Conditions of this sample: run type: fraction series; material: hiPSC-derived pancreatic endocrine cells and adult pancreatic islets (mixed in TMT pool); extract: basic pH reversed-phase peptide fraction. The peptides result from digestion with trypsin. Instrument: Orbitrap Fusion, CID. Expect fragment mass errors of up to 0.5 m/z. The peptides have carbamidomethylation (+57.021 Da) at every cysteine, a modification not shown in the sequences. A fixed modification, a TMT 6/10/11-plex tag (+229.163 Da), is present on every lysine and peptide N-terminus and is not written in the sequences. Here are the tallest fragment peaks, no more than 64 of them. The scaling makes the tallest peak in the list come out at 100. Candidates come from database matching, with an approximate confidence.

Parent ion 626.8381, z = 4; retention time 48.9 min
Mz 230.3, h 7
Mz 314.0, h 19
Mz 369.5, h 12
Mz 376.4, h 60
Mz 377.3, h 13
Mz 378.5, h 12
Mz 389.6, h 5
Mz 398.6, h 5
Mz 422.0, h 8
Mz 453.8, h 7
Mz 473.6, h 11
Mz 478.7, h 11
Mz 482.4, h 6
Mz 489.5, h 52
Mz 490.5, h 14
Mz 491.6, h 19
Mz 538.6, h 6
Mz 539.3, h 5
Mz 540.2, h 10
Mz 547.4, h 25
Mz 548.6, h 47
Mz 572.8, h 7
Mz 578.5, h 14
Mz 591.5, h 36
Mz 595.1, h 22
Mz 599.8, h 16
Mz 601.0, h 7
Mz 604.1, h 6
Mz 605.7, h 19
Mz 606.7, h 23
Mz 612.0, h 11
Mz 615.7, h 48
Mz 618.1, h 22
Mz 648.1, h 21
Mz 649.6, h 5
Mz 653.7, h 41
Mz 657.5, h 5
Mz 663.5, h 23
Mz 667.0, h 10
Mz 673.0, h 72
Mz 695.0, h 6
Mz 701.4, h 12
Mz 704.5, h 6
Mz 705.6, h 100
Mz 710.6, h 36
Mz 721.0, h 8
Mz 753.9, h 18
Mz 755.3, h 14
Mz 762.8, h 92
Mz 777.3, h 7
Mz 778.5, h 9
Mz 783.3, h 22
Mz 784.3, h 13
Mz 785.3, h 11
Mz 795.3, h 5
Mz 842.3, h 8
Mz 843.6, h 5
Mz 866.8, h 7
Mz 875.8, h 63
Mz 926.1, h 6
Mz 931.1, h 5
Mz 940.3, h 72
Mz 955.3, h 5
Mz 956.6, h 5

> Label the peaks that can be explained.
y3^2 at 314.0, y1 at 376.4, y1 13C at 377.3, y2 at 489.5, y2 13C at 490.5, y6^2 at 491.6, b3 at 547.4, y7^2 at 548.6, b7^2 at 648.1, y12^3 at 653.7, b13^3 at 673.0, b8^2 at 705.6, b14^3 or b4 at 710.6, y14^3 at 721.0, b9^2 at 762.8, b11^2 at 875.8, b12-H2O^2 at 931.1, b12^2 at 940.3

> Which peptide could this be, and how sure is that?
DSDYLKNDNPEEHLK, probability 99%